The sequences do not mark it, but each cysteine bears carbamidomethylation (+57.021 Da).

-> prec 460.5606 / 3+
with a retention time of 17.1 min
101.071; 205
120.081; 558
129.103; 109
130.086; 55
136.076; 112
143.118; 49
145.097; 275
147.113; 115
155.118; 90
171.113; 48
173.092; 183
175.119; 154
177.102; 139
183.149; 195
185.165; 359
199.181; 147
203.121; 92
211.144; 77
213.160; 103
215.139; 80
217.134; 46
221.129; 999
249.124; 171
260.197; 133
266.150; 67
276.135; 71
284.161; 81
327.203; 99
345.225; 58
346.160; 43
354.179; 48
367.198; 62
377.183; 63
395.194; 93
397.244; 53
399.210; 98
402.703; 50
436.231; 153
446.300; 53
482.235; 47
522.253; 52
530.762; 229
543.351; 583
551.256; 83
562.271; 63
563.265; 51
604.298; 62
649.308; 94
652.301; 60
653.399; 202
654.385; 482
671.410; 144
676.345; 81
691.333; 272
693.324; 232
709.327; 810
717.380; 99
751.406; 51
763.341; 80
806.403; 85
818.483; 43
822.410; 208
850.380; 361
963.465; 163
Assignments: 175.119 = y1 +R, 399.210 = y3 +SH, 562.271 = y4 +Y, 649.308 = y5 +S, 763.341 = y6 +N, 850.380 = y7 +S, 963.465 = y8 +L, 482.235 = y8++, 530.762 = y9++ +P, 354.179 = y9+++, 604.298 = y10++ +F, 173.092 = b2 +TA, 522.253 = y9-NH3++, 145.097 = a2, 120.081 = Imm-F, 136.076 = Imm-Y
Top hit: TAFPLSNSYSHR [almost certain]
Modified residues: none
Theoretical neutral mass: 1378.6630 Da
Share of listed intensity explained: 25%
Cleavages seen: 9 of 11
Precursor neutral mass: 1378.660 Da
Residues whose order the peaks leave open: T1-A2, S10-H11
Looks chimeric with: TFQPSVLK (2+), giving 147.113 = y1, 249.124 = b2, 260.197 = y2, 377.183 = b3, 446.300 = y4, 543.351 = y5, 671.410 = y6, 818.483 = y7

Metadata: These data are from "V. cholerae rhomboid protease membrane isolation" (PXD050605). Derived from Vibrio cholerae O1 biovar El Tor str. N16961. The sample: strain: N16961; material: membrane fraction; fraction: gel band 10. The protein sample was treated with trypsin for digestion. These spectra were measured on Orbitrap Fusion Lumos.